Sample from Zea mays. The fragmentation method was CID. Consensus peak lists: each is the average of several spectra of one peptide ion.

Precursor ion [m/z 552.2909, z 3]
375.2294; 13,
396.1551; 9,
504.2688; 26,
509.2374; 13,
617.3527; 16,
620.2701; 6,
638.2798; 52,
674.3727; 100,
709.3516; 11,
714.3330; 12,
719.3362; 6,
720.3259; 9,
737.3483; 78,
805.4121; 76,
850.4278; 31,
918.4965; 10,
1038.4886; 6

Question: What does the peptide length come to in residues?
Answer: Residue count: 15.

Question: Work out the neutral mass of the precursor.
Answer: 1653.851 Da, i.e. (m/z − 1.00728) × 3.

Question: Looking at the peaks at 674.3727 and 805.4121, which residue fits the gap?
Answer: The residue matching the gap of 131.0394 is methionine (M), residue mass 131.0405.

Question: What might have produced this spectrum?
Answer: SGHNLEVIMGLESIR (0.99)

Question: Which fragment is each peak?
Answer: y6+ = 674.3727, b7+ = 737.3483, y7+ = 805.4121, b6+ = 638.2798, b8+ = 850.4278, y4+ = 504.2688, y5+ = 617.3527, b5+ = 509.2374, y3+ = 375.2294, a7+ = 709.3516, y8+ = 918.4965, b7-NH3+ = 720.3259, b4+ = 396.1551, b10+ = 1038.4886, b7-H2O+ = 719.3362, b6-H2O+ = 620.2701

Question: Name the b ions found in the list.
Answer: b4, b5, b6, b7, b8 and b10.

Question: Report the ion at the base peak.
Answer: m/z 674.3727 corresponds to y6+, i.e. the last 6 residues (GLESIR), charge 1+.

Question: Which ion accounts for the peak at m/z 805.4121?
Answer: Peak m/z 805.4121 -> y7+: the last 7 residues (MGLESIR), charge 1+.

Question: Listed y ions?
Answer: y3, y4, y5, y6, y7 and y8.